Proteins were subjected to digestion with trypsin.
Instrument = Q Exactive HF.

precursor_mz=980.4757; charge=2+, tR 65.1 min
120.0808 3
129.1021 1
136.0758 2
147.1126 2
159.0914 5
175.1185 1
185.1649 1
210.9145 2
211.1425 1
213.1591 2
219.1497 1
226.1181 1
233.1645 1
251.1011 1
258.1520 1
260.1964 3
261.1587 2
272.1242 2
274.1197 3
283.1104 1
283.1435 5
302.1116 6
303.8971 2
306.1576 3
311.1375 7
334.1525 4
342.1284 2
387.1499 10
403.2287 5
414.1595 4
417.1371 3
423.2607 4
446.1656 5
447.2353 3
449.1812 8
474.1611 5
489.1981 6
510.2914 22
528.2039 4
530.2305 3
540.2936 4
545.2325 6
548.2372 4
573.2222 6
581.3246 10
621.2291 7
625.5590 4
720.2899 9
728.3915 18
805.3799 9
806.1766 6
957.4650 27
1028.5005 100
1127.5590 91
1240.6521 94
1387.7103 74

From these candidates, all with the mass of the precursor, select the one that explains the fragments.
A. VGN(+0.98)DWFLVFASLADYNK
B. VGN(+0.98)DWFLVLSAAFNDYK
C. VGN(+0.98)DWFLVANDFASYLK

C, VGN(+0.98)DWFLVANDFASYLK.

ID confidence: 95%
Fragment matches: 120.0808 is imm(F); 129.1021 is a2+; 136.0758 is imm(Y); 147.1126 is y1+; 159.0914 is imm(W); 185.1649 is internal-LV-CO; 213.1591 is internal-LV; 233.1645 is internal-FL-CO; 251.1011 is internal-SY; 260.1964 is y2+; 261.1587 is internal-FL; 272.1242 is b3+; 274.1197 is internal-DW-CO; 302.1116 is internal-DW; 306.1576 is internal-WF-CO; 334.1525 is internal-WF; 387.1499 is b4+; 417.1371 is internal-N(+0.98)DW; 423.2607 is y3+; 447.2353 is internal-WFL; 449.1812 is internal-DWF; 474.1611 is internal-GN(+0.98)DW; 510.2914 is y4+; 545.2325 is a5+; 573.2222 is b5+; 581.3246 is y5+; 720.2899 is b6+; 728.3915 is y6+; 957.4650 is y8+; 1028.5005 is y9+; 1127.5590 is y10+; 1240.6521 is y11+; 1387.7103 is y12+